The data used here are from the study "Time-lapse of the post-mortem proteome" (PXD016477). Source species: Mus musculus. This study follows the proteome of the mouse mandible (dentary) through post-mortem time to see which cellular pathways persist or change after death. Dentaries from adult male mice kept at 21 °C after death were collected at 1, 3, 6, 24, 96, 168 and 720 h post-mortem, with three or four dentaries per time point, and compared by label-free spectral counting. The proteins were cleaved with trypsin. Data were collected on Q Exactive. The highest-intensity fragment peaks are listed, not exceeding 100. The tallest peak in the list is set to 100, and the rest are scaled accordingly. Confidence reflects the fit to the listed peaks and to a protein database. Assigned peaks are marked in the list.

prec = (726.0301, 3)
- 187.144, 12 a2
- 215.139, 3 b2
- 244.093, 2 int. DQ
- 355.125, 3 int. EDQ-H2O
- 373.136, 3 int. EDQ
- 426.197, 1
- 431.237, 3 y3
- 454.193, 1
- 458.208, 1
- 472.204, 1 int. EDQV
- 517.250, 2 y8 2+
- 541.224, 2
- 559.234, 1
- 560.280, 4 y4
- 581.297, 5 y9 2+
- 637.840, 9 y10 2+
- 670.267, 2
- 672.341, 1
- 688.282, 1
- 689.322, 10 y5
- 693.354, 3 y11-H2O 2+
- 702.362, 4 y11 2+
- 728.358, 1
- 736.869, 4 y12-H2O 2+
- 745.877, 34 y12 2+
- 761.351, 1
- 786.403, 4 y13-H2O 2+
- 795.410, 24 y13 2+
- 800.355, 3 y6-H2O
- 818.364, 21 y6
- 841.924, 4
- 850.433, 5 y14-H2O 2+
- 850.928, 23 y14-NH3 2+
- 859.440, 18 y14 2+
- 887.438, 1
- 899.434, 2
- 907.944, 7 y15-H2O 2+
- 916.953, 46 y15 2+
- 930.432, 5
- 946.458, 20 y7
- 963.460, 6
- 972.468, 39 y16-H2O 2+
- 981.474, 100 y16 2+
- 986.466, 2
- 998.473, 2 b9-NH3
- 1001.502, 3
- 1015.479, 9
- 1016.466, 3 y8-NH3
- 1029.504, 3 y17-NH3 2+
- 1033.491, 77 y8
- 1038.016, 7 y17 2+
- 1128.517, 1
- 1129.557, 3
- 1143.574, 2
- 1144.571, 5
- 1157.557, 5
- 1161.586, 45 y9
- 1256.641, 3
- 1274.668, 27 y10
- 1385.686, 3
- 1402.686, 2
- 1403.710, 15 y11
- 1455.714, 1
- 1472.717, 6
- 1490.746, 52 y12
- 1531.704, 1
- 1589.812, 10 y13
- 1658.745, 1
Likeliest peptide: TLEDQVSELKSKEEEQQR, probability 0.99
Modifications: none; Mass error: +1.4 ppm; Share of listed intensity explained: 89%; Cleavages seen: 15 of 17; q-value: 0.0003